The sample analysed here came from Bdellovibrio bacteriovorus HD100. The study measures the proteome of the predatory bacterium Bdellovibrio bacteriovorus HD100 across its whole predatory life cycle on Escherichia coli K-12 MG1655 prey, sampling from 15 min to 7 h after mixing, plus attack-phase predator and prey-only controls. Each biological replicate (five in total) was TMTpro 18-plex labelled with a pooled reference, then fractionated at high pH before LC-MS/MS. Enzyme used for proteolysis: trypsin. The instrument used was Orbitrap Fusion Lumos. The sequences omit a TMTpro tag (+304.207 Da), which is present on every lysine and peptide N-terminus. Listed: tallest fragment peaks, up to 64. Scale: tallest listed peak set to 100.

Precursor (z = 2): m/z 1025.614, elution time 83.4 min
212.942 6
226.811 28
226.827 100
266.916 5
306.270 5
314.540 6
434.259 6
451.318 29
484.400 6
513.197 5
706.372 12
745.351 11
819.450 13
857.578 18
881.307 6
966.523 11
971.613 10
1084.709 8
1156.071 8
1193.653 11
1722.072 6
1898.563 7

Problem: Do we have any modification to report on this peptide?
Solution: The answer is no.

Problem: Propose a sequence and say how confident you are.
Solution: ENGTIFLGGPPLVK - confident

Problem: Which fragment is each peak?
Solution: 451.318 y_1, 857.578 y_5, 819.450 b_5, 706.372 b_4, 1193.653 b_9, 966.523 b_6, 971.613 y_7, 1084.709 y_8, 434.259 b_1

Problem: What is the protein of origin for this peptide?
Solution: 3-methylcrotonoyl-CoA carboxylase beta subunit (mccB, Q6MHG5), residues 207 to 220.

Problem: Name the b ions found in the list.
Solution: b1, b4, b5, b6 and b9.

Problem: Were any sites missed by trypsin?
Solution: The peptide contains none.

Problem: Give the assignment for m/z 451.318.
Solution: The ion observed at m/z 451.318 is y_1. It represents the last residue (K), charge 1+.